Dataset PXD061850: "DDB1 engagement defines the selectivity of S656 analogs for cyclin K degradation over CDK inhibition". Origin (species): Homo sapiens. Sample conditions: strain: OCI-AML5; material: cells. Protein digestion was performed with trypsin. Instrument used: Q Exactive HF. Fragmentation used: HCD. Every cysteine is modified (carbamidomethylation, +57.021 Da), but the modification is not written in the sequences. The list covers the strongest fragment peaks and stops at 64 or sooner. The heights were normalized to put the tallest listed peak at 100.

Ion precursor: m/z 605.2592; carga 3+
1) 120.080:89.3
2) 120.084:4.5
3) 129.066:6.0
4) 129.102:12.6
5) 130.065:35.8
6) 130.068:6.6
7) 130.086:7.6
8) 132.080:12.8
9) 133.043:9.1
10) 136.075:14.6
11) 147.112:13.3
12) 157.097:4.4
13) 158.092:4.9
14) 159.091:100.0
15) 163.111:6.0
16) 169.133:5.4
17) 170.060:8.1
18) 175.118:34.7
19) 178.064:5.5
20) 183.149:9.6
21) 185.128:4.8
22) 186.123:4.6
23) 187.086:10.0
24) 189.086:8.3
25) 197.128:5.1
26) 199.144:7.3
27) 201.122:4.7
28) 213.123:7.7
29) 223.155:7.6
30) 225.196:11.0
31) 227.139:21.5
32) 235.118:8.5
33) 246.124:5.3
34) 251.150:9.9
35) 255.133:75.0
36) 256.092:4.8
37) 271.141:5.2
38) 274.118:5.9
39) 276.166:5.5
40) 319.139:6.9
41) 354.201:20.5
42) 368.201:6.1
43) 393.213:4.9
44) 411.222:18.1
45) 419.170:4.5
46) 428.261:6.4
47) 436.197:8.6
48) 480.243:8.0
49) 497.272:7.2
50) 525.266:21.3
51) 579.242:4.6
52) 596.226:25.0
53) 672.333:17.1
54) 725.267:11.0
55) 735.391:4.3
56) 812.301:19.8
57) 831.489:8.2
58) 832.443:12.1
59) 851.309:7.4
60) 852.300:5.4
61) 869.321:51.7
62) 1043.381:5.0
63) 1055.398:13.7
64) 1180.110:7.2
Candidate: (+26.02)-LDVGNFSWGSECCTR
Estimated probability: 90%
Modified residues: an acetaldehyde adduct on the N-terminus
Calculated monoisotopic mass: 1812.7560 Da
Intensity explained: 68%
Bond coverage: 13 of 14
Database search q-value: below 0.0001
Source protein: Small ribosomal subunit protein eS8 (RPS8, P62241)
Position in protein: 60-74
Residues the ladder does not order: L1-D2
Interpreted peaks: 120.08 immonium F, 129.10 internal VG-CO, 133.04 immonium C(cam), 157.10 internal VG, 158.09 y1-NH3, 159.09 immonium W, 175.12 y1, 227.14 a2, 246.12 internal SW-CO, 255.13 b2, 271.14 internal VGN, 274.12 internal SW, 276.17 y2, 319.14 internal GNF, 354.20 b3, 393.21 b4-H2O, 411.22 b4, 419.17 y3-NH3, 436.20 y3, 497.27 a5, 525.27 b5, 596.23 y4, 672.33 b6, 725.27 y5, 812.30 y6, 851.31 y7-H2O, 852.30 y7-NH3, 869.32 y7, 1055.40 y8